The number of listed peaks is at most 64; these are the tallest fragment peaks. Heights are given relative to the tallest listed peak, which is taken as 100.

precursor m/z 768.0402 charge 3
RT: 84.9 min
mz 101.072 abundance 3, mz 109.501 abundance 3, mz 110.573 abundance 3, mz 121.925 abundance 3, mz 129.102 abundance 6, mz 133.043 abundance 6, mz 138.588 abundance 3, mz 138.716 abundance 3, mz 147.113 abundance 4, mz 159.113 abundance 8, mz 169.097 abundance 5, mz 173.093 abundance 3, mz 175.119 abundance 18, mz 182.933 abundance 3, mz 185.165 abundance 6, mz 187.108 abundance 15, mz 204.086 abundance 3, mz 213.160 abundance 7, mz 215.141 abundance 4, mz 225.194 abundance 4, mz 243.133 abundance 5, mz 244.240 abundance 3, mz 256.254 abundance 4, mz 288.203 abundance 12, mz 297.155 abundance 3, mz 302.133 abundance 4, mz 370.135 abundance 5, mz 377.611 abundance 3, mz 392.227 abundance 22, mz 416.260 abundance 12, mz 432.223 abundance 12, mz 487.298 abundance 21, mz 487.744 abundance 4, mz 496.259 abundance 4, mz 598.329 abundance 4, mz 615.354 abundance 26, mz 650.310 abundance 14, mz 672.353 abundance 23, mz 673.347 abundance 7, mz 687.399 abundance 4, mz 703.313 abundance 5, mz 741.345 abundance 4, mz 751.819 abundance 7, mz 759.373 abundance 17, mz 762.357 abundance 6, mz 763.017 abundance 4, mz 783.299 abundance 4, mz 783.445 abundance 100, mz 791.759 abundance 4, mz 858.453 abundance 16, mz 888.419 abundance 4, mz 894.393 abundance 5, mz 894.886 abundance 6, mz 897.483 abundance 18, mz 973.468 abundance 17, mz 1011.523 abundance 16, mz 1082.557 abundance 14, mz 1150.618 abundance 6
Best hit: C[+57.0215]REILSVDC[+57.0215]SANNPAQAQLR (99%)
Modified residues: carbamidomethylation on C1 and carbamidomethylation on C9 | Formula: C92H156N32O33S2 | Theoretical neutral mass: 2301.0954 Da | Share of listed intensity explained: 73% | Cleavages seen: 13 of 19 | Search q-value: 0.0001 | Protein: Clusterin (CLU, A0A5F7ZJ02) | Position in protein: 345-364 | Observed mass: 2301.099 Da | Order not fixed by the main ion series: C1-L5, C9-S10, P14-A15
Assigned peaks: 101.07 imm Q, 133.04 a1, 159.11 int SV-CO, 169.10 int PA, 175.12 y1, 187.11 int SV, 243.13 int EI, 288.20 y2, 297.16 int PAQ, 302.13 int SVD, 392.23 y7++, 416.26 y3, 487.30 y4, 598.33 y5-NH3, 615.35 y5, 672.35 b5, 703.31 b12++, 751.82 b13-NH3++, 759.37 b6, 762.36 precursor-NH3+++, 783.45 y7, 858.45 b7, 897.48 y8, 973.47 b8, 1011.52 y9, 1082.56 y10

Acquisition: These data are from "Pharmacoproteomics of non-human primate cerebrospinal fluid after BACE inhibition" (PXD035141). Sample organism: Macaca mulatta. Conditions of this sample: material: cerebrospinal fluid. Digestion was done with trypsin. The peptide ions were fragmented by HCD; the mass spectrometer was Q Exactive.